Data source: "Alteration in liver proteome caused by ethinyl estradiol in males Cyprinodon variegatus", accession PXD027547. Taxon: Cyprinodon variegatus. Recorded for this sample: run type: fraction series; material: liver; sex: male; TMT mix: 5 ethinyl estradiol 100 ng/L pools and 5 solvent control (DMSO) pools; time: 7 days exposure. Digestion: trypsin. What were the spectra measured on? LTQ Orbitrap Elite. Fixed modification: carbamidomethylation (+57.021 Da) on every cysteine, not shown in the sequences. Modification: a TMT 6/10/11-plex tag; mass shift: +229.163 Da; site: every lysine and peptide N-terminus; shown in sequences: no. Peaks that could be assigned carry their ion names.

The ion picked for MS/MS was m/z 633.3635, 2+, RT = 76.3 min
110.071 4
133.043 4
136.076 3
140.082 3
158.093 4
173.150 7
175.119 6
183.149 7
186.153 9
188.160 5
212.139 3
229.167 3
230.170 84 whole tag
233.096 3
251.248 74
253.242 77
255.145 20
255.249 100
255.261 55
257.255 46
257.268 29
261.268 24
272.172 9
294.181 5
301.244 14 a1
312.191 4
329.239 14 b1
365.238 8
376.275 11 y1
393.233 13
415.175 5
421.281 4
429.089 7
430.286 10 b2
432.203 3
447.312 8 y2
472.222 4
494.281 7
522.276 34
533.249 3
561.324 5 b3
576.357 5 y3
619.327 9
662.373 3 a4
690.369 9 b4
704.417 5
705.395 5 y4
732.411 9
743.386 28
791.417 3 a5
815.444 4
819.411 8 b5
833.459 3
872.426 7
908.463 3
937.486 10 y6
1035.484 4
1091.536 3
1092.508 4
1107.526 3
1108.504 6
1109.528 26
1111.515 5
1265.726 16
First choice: VTMEEAK - fairly confident
Elemental formula: C49[13C]8H98N10[15N]2O17S; Monoisotopic mass: 1264.7103 Da; Precursor mass error: +1.7 ppm; Share of listed intensity explained: 21%; Bond coverage: 6 of 6; From protein: choline-phosphate cytidylyltransferase (A0A3Q2EFL9); Protein positions: 61-67; Species: Cyprinodon variegatus